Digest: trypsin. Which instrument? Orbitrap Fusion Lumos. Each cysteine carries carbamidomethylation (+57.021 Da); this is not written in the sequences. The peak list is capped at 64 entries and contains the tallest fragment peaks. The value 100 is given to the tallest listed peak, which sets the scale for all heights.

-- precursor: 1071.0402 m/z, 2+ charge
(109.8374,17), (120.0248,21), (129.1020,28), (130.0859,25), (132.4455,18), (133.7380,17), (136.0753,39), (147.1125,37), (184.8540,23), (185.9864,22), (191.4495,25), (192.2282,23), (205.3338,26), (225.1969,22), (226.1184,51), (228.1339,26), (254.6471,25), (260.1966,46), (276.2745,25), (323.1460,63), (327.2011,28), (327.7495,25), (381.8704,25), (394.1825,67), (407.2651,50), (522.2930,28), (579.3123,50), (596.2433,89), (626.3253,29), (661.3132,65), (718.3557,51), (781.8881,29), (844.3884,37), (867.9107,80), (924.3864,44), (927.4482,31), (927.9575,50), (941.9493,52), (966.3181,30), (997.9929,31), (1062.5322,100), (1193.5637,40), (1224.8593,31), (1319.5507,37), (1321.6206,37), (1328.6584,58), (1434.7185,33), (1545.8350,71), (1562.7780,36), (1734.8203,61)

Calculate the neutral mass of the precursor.
Subtract 1.00728 from the m/z and multiply the result by 2: 2140.066 Da.

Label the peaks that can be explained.
147.1125  y1+
260.1966  y2+
407.2651  y3+
522.2930  y4+
579.3123  y5+
1545.8350  y14+
323.1460  b4+
394.1825  b5+
596.2433  b7+
924.3864  b10+
1193.5637  b13+
1321.6206  b14+
661.3132  b14++
1434.7185  b15+
1562.7780  b16+
781.8881  b16++
1734.8203  b18+
867.9107  b18++
997.9929  b20++
129.1020  y1-H2O+
130.0859  y1-NH3+
1062.5322  prec-NH3++
228.1339  internal-VQ

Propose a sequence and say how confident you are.
* AGGHASN(deam)GRDIGVQIQGDFLK (0.99)

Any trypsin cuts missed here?
1 in total, after R9.

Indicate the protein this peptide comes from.
Porin (CTM50_00705, A0A2D3N9R7), residues 143 to 163; number of other genes with the same peptide: 6.

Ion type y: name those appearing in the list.
y1, y2, y3, y4, y5 and y14.